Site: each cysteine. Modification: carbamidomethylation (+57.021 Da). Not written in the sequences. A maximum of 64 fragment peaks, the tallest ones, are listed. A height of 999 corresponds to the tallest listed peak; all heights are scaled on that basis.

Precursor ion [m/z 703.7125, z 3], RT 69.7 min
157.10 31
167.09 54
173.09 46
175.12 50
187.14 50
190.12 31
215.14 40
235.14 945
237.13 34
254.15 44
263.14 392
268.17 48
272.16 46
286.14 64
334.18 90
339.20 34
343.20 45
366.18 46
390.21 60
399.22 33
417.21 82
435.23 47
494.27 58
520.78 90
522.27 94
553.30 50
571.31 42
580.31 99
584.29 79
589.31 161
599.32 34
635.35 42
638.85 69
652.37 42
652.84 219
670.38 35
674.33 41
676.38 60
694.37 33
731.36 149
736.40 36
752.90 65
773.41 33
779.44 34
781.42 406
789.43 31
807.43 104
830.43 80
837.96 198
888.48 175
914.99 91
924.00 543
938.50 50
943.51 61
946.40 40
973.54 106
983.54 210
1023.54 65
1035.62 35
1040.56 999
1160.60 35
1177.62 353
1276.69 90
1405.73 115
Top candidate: YVATLGVEVHPLVFHTNRG
Confidence: 99%
PTMs: none
Molecular formula: C97H149N27O26
Calculated monoisotopic mass: 2108.1167 Da
Share of listed intensity explained: 80%
Cleavages seen: 14 of 18
Protein's organism: Homo sapiens
Explained peaks: y5 584.29, y6 731.36, y7 830.43, y8 943.51, y9 1040.56, y9²⁺ 520.78, y10 1177.62, y10²⁺ 589.31, y11 1276.69, y11²⁺ 638.85, y12 1405.73, y13²⁺ 752.90, y14²⁺ 781.42, y15²⁺ 837.96, y16²⁺ 888.48, y17²⁺ 924.00, y18²⁺ 973.54, b2 263.14, b3 334.18, b4 435.23, y9-NH3 1023.54, y10-NH3 1160.60, y10-H2O²⁺ 580.31, y12-H2O²⁺ 694.37, y17-H2O²⁺ 914.99, b4-H2O 417.21, a2 235.14, GV internal 157.10, AT internal 173.09, TL-CO internal 187.14, TL internal 215.14, VH internal 237.13, VAT-H2O internal 254.15, VAT internal 272.16, GVE internal 286.14, ATLG internal 343.20, EVH internal 366.18, LGVE internal 399.22

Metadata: The sample is from Homo sapiens. These are HCD spectra.